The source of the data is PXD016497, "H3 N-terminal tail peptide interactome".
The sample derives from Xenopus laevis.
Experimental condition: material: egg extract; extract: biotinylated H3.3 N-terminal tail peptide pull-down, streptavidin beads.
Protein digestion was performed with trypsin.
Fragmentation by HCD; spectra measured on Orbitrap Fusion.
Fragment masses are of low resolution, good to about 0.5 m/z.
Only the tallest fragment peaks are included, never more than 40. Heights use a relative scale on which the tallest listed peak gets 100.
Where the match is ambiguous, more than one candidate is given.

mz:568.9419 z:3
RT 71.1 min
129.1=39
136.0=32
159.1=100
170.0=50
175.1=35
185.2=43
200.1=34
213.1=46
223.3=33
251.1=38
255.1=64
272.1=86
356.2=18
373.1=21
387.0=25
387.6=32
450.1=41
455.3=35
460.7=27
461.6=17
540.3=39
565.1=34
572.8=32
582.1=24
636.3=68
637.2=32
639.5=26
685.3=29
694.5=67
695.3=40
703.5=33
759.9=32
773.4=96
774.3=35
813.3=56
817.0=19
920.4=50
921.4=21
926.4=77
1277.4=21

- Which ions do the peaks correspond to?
  175.1 [y1 +R]; 450.1 [y3 +FQ]; 636.3 [y5 +AD]; 773.4 [y6 +H]; 387.6 [y6^2]; 920.4 [y7 +F]; 460.7 [y7^2]; 582.1 [y9^2 +EL]; 1277.4 [y10 +D]; 639.5 [y10^2]; 703.5 [y11^2 +Q]; 759.9 [y12^2 +L]; 272.1 [a2]; 159.1 [Imm-W]; 637.2 [y5 M+1]; 774.3 [y6 M+1]; 921.4 [y7 M+1]

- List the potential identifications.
    WLQDELFHADFQR | 0.99

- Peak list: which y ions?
  y1, y3, y5, y6, y7, y9, y10, y11 and y12.